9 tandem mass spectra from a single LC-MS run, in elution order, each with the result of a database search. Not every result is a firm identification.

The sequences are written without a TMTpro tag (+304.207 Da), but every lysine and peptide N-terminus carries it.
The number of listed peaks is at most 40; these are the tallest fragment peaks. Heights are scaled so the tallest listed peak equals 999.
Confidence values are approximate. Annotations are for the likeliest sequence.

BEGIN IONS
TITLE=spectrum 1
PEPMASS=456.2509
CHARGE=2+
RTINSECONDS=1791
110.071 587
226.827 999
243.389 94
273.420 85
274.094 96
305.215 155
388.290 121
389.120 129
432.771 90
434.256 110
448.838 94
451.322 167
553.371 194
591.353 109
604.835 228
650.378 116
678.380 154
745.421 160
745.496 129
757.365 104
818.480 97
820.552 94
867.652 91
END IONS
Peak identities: no assignments
First choice: unknown

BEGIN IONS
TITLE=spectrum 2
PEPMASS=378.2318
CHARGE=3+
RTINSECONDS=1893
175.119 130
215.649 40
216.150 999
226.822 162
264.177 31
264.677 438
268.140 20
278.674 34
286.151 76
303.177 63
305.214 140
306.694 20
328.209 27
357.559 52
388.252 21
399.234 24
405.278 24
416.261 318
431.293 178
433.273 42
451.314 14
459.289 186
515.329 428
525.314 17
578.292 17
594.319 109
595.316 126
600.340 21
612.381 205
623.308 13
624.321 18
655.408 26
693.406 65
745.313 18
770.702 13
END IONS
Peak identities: no assignments
First choice: none found

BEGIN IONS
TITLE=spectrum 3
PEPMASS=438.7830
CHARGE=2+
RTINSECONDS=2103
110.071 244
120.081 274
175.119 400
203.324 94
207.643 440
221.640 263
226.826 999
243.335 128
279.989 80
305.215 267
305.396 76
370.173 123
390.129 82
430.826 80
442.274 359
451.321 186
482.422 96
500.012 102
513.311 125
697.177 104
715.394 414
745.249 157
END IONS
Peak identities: no assignments
First choice: unidentified

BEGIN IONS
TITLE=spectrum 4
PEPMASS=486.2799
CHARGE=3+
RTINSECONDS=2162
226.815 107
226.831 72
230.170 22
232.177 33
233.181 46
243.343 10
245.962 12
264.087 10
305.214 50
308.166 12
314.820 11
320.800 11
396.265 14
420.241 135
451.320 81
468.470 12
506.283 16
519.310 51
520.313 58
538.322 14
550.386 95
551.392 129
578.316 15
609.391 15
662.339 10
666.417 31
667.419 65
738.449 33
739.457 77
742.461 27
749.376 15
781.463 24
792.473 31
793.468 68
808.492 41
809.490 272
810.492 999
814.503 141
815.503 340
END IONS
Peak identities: no assignments
First choice: no confident match

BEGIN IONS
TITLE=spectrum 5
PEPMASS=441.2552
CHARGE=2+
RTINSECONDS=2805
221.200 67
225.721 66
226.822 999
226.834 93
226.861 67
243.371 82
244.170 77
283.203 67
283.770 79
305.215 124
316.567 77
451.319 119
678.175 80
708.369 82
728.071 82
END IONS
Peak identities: no assignments
First choice: not identified

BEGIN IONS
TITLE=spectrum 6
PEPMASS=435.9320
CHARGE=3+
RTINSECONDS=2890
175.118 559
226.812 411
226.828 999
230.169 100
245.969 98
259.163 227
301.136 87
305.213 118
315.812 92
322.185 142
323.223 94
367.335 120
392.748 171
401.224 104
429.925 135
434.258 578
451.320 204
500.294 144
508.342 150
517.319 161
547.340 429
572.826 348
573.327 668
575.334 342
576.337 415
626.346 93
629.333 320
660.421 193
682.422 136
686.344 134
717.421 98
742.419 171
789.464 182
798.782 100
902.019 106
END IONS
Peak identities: {"434.258": "b(1)", "175.118": "y(1)", "547.340": "b(2)", "629.333": "y(5)-17", "259.163": "y(4)(2+)", "660.421": "b(3)", "789.464": "b(4)", "742.419": "y(6)-17", "517.319": "y(4)", "500.294": "y(4)-17", "429.925": "precursor-18(3+)", "305.213": "tag ion", "401.224": "y(3)-17"}
First choice: EILEVSRR (85%) / other (15%)
From protein: BLUF domain-containing protein (Bd0763, Q6MPS8)

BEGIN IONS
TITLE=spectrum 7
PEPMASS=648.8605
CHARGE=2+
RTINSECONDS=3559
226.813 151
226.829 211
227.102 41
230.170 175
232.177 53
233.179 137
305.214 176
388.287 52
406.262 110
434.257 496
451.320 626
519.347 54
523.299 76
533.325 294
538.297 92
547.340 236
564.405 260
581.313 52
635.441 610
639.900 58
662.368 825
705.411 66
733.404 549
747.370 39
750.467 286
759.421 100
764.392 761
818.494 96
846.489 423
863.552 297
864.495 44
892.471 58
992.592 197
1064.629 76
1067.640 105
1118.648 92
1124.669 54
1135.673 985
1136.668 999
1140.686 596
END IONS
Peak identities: no assignments
First choice: unidentified

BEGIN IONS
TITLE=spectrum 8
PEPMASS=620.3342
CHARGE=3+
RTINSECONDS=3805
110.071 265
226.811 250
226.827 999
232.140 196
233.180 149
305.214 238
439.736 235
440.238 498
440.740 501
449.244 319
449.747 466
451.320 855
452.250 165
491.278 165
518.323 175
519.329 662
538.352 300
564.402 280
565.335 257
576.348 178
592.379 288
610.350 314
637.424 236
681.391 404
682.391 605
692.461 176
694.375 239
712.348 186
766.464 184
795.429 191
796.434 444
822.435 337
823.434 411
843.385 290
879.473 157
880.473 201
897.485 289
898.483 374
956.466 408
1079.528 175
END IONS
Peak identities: {"451.320": "y(1)", "956.466": "b(5)", "538.352": "y(2)", "843.385": "b(4)", "110.071": "Imm-H", "305.214": "tag ion", "637.424": "y(3)", "712.348": "b(3)", "766.464": "y(4)"}
First choice: YDEMLHEVSK (95%)
From protein: Uncharacterized protein (Bd3531, Q6MHL0)

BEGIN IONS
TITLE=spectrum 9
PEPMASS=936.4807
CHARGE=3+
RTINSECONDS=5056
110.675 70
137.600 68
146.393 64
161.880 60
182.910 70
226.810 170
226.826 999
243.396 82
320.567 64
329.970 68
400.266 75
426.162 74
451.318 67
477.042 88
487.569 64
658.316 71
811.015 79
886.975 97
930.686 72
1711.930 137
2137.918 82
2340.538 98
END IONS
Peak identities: no assignments
First choice: not identified

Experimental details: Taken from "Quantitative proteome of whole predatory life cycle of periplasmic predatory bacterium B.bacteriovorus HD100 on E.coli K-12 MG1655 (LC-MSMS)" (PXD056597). The origin of the sample is Bdellovibrio bacteriovorus HD100. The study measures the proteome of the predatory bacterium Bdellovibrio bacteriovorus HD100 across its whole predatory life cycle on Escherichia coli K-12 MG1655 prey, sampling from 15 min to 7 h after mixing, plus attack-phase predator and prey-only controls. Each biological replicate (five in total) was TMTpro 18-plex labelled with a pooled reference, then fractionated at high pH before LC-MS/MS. Recorded for this sample: strain: HD100 and K-12 MG1655; material: cell pellet; genotype: wild type; medium: Ca/HEPES buffer. The protease used was trypsin. Recorded on Orbitrap Fusion Lumos.